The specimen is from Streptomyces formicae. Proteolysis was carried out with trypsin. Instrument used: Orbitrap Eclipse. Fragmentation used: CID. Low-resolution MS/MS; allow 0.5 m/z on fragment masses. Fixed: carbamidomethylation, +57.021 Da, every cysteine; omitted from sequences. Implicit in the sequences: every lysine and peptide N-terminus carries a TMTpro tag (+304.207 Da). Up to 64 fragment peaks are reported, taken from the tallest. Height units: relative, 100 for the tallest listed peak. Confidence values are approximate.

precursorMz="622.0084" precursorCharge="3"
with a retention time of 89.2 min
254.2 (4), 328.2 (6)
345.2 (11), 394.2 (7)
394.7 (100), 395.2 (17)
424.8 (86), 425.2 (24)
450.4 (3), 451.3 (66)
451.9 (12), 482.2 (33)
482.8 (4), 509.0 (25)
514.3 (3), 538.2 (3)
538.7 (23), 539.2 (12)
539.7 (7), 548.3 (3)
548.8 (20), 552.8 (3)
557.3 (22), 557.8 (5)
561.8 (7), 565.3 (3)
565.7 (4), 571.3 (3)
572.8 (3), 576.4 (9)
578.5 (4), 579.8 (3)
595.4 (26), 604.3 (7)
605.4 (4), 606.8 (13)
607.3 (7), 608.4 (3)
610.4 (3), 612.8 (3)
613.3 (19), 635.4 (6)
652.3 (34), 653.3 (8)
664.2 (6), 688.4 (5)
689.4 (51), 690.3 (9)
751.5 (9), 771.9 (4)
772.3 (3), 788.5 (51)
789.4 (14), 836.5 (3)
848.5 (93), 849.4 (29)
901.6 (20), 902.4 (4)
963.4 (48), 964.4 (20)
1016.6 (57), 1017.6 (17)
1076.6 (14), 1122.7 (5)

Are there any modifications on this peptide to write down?
No reportable modification.

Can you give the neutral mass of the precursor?
With 1.00728 as the proton mass, (m/z − 1.00728) × 3 = 1863.003 Da.

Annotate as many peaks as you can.
538.2 = y4; 595.4 = y5 +G; 652.3 = y6 +G; 751.5 = y7 +V; 848.5 = y8 +P; 424.8 = y8++; 963.4 = y9 +D; 482.2 = y9++; 1076.6 = y10 +L; 538.7 = y10++; 576.4 = b3 +GVD; 689.4 = b4 +L; 788.5 = b5 +V; 394.7 = b5++; 901.6 = b6 +L; 451.3 = b6++; 1016.6 = b7 +D; 509.0 = b7++; 557.3 = b8++ +P; 606.8 = b9++ +V; 771.9 = b13++; 836.5 = b14-H2O++; 653.3 = y6 iso1; 690.3 = b4 iso1; 789.4 = b5 iso1; 849.4 = y8 iso1; 902.4 = b6 iso1; 964.4 = y9 iso1; 1017.6 = b7 iso1

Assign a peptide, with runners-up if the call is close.
* GVDLVLDPVGGDTFR (prob. 99%)

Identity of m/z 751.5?
That's y7 at m/z 751.5, in other words the last 7 residues (VGGDTFR), charge 1+.

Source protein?
Quinone oxidoreductase (KY5_4594c, A0A291QDC8), residues 205 to 219.

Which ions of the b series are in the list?
b3, b4, b5, b6, b7, b8, b9 and b13.

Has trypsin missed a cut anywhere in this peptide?
There are none.